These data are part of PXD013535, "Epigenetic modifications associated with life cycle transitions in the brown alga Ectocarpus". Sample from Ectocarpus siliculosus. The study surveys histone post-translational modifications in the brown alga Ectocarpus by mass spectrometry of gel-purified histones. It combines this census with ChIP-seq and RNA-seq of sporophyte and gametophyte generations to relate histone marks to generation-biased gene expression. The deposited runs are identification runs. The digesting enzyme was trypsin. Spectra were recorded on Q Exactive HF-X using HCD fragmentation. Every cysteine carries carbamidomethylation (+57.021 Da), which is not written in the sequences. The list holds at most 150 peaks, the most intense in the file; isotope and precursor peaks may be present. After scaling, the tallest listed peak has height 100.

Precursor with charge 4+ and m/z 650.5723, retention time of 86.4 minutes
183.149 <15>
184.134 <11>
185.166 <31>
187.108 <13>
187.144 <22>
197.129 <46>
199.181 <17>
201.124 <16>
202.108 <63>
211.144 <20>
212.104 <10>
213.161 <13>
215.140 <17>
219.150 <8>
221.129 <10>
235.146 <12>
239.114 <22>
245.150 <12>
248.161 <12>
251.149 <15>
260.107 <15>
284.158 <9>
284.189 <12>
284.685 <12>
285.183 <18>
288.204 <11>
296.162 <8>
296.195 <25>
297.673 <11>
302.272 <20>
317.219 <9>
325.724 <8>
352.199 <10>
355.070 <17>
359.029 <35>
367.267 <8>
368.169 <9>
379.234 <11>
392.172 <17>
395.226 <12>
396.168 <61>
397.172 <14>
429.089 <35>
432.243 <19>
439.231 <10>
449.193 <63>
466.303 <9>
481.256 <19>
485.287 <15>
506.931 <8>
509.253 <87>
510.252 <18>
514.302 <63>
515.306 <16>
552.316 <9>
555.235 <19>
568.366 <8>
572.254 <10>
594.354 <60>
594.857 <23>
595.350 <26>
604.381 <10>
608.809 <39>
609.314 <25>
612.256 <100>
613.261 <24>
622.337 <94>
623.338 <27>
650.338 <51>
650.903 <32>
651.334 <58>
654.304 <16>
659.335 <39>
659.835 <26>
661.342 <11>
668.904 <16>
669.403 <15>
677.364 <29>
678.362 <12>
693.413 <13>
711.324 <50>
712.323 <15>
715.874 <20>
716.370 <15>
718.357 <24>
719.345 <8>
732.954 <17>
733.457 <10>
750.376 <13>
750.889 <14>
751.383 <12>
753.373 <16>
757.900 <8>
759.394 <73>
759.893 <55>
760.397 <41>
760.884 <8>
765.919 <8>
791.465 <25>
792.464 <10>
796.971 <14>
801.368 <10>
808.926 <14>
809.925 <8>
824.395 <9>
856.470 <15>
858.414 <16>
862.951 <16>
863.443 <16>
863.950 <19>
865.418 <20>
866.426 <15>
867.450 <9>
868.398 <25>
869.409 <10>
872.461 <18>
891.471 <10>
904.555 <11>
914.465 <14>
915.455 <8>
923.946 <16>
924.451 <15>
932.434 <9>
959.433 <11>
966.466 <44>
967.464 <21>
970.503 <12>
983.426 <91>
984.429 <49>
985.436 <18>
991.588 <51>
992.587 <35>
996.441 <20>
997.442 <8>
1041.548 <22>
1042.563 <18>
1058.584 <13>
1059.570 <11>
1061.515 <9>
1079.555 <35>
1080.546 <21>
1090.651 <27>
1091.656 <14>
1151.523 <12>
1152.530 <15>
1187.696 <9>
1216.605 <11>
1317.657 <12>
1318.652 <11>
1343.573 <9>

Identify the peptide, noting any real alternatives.
[-17.0265]-QFHLIMDDVSITHLTFGHEFTK
Match confidence: very high, 99%

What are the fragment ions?
248.161: y2, 395.226: y3, 661.342: y5, 718.357: y6, 865.418: y7, 966.466: y8, 1079.555: y9, 1216.605: y10, 608.809: y10(2+), 1317.657: y11, 659.335: y11(2+), 715.874: y12(2+), 759.394: y13(2+), 808.926: y14(2+), 923.946: y16(2+), 396.168: b3, 509.253: b4, 622.337: b5, 753.373: b6, 868.398: b7, 983.426: b8, 750.376: y13-H2O(2+), 750.889: y13-NH3(2+), 915.455: y16-NH3(2+), 1151.523: b10-H2O, 368.169: a3, 481.256: a4, 352.199: internal-ITH, 439.231: internal-SITH, 397.172: b3 iso1, 510.252: b4 iso1, 609.314: y10(2+) iso1, 623.338: b5 iso1, 659.835: y11(2+) iso1, 716.370: y12(2+) iso1, 751.383: y13-NH3(2+) iso1, 759.893: y13(2+) iso1, 760.397: y13(2+) iso2, 866.426: y7 iso1, 869.409: b7 iso1, 924.451: y16(2+) iso1, 967.464: y8 iso1, 984.429: b8 iso1, 985.436: b8 iso2, 1152.530: b10-H2O iso1, 1318.652: y11 iso1